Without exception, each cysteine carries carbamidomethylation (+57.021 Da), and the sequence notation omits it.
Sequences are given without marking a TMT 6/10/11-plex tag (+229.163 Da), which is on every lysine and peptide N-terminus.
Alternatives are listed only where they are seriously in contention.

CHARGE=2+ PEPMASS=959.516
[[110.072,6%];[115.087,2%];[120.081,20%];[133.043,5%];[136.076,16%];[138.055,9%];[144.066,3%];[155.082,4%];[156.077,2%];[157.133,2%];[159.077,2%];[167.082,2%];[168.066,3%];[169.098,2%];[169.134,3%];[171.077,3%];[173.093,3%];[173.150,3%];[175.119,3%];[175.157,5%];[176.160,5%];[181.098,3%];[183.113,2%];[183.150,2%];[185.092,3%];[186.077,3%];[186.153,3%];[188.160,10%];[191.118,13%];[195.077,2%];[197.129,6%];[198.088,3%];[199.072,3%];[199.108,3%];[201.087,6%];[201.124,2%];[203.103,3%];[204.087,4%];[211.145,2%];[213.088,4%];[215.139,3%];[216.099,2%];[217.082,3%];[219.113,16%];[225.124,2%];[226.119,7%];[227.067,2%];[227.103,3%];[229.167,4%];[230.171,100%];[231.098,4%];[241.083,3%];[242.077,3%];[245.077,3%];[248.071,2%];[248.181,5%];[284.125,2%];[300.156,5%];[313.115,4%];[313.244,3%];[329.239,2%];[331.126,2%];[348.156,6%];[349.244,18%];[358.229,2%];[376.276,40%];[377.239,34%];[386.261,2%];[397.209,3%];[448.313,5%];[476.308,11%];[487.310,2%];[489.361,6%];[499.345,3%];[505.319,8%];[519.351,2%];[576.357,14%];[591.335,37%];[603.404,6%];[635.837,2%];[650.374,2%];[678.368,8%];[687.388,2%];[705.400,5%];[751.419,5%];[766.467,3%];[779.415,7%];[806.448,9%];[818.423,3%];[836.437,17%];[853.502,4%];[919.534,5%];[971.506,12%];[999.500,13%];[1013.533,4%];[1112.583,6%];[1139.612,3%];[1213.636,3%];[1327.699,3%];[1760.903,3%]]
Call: FVN[+0.9840]STGYLTEAEK
Estimated probability: 99%
Mods: deamidation on N3
Calculated monoisotopic mass: 1917.0137 Da
Source protein: Formylglycine-generating enzyme (Sumf1, Q8R0F3)
Protein positions: 137-149
Order taken from the database: none
Peak identities: 376.28 (y1), 505.32 (y2), 576.36 (y3), 705.40 (y4), 806.45 (y5), 919.53 (y6), 1139.61 (y8), 1327.70 (y10), 377.24 (b1), 476.31 (b2), 591.34 (b3), 678.37 (b4), 779.42 (b5), 836.44 (b6), 999.50 (b7), 1112.58 (b8), 1213.64 (b9), 487.31 (y2-H2O), 687.39 (y4-H2O), 818.42 (b6-H2O), 349.24 (a1), 448.31 (a2), 650.37 (a4), 751.42 (a5), 971.51 (a7), 159.08 (TG internal), 173.09 (EA-CO internal), 197.13 (LT-H2O internal), 201.09 (EA internal), 203.10 (TE-CO internal), 213.09 (TE-H2O internal), 215.14 (LT internal), 231.10 (TE internal), 120.08 (Imm-F), 136.08 (Imm-Y), 230.17 (tag ion)

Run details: organism=Mus musculus. Sample details: strain: C57BL/6J; material: pancreatic islets.